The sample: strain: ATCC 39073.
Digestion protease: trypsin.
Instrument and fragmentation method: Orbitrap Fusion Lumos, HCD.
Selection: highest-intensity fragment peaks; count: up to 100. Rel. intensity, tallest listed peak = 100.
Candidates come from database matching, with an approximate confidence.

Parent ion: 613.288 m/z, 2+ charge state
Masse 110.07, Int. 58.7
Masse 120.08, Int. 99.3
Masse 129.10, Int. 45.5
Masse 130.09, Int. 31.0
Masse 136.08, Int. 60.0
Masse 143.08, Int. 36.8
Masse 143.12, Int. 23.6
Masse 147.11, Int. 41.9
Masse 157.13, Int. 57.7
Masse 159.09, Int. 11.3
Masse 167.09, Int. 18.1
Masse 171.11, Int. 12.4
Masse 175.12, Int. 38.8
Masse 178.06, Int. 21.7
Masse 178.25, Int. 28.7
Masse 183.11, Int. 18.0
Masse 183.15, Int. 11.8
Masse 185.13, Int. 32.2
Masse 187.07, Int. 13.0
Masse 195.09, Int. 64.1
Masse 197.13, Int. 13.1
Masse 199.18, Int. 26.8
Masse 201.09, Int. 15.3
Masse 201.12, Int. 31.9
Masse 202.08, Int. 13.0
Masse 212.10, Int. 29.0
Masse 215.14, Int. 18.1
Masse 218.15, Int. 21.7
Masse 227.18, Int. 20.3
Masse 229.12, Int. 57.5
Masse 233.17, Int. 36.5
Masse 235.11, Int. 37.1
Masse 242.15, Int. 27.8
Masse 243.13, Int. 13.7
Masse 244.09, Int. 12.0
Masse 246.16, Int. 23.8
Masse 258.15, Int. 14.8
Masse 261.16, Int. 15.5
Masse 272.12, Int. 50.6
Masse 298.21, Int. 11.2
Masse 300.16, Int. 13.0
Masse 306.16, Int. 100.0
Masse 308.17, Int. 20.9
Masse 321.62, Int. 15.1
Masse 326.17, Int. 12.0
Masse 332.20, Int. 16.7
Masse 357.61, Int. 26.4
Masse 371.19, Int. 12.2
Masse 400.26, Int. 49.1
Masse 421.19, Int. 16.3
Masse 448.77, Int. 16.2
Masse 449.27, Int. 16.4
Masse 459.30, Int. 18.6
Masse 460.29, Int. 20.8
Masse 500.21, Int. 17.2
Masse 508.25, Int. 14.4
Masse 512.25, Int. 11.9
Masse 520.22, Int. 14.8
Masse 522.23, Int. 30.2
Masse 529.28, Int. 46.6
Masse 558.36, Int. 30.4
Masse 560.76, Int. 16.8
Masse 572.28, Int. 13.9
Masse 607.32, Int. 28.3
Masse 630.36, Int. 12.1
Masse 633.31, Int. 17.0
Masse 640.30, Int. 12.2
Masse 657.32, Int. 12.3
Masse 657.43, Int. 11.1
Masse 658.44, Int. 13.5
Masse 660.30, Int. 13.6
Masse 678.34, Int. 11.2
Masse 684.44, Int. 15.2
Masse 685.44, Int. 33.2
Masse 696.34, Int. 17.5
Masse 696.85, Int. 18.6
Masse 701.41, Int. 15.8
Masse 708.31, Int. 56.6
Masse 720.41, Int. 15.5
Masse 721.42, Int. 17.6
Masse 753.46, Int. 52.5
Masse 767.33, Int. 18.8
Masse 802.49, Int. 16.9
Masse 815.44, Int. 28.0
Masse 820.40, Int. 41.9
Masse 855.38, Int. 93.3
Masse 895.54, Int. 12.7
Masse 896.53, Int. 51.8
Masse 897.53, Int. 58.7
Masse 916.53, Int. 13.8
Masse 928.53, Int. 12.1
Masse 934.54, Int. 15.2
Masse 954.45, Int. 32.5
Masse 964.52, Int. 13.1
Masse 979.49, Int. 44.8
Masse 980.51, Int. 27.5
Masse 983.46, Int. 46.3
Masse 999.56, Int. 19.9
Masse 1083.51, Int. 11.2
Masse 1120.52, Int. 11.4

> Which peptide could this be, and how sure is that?
AAEVFWTN[Deamidated]MR
Confidence in the match: 0.99

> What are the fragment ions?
[(120.08, "immonium F"), (143.08, "b2+"), (159.09, "immonium W"), (175.12, "y1+"), (272.12, "b3+"), (300.16, "internal AEV"), (306.16, "y2+"), (371.19, "b4+"), (421.19, "y3+"), (522.23, "y4+"), (708.31, "y5+"), (855.38, "y6+"), (954.45, "y7+")]

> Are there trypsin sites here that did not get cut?
No.